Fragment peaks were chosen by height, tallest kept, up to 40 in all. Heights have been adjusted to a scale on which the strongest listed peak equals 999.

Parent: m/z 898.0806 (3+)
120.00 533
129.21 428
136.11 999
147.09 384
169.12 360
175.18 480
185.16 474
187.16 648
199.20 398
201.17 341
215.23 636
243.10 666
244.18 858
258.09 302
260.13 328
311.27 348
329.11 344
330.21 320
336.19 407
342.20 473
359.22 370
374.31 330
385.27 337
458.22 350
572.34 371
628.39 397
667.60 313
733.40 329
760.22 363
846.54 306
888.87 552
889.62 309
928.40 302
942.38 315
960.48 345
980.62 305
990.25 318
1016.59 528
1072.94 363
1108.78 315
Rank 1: IIM[Oxidation]QTLDELGYDVADAADNGPDDPK (fairly confident, 90%)
PTMs: oxidation on M3 | Formula: C114H178N28O45S | Calculated mass: 2691.2222 Da | Error: -0.8 ppm | Explained intensity: 26% | Bond coverage: 7 of 24 | Measured neutral mass: 2691.220 Da | Stretches of unproven order: I1-M3, Q4-E8, L9-A16, A17-N19, G20-D22
Marked peaks:
* 136.11 = imm(Y)
* 147.09 = y1
* 199.20 = a2
* 244.18 = y2
* 359.22 = y3
* 374.31 = b3
* 628.39 = y6
* 928.40 = y9
* 960.48 = b8

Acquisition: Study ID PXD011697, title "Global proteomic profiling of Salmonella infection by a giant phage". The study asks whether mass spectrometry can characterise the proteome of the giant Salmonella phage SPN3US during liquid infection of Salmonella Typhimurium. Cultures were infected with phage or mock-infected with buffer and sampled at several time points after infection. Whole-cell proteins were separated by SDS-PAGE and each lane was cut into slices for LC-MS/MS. Sample details: organism: Salmonella enterica serovar Typhimurium; material: cells; medium: M9CA medium with glucose. Protease: trypsin. Spectra from Orbitrap Fusion Lumos. Fragment masses are of low resolution, good to about 0.5 m/z.